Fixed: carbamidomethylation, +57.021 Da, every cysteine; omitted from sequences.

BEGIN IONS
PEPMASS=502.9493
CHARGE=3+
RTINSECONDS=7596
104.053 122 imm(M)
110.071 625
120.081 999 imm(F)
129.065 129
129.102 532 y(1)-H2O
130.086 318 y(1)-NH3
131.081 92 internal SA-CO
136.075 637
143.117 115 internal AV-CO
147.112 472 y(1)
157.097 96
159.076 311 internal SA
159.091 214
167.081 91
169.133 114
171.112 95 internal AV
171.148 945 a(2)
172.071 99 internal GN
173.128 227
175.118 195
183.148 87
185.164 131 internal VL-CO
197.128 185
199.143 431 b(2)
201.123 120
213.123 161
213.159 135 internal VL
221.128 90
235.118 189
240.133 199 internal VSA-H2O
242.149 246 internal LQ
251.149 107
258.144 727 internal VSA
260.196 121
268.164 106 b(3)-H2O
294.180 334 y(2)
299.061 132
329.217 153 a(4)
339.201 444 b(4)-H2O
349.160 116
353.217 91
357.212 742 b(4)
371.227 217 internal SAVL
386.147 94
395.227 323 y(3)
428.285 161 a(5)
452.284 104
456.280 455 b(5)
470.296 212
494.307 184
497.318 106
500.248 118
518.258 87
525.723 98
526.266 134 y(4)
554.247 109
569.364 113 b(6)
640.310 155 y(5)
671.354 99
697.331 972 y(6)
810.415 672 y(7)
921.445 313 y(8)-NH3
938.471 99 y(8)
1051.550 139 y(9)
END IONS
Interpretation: VVSAVLQLGNMTFK
Chance of being right: 99%
Precursor mass error: -1.0 ppm | Matched intensity: 70% | Bonds covered: 11 of 13 | Protein match: Myosin-9 (MYH9, A0A671YDP7) | Residues: 360-373 | Observed mass: 1505.826 Da

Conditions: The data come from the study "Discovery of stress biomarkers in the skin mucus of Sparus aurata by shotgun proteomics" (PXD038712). The sample originates from Sparus aurata. Cleaved with trypsin. The measurements were made on Q Exactive.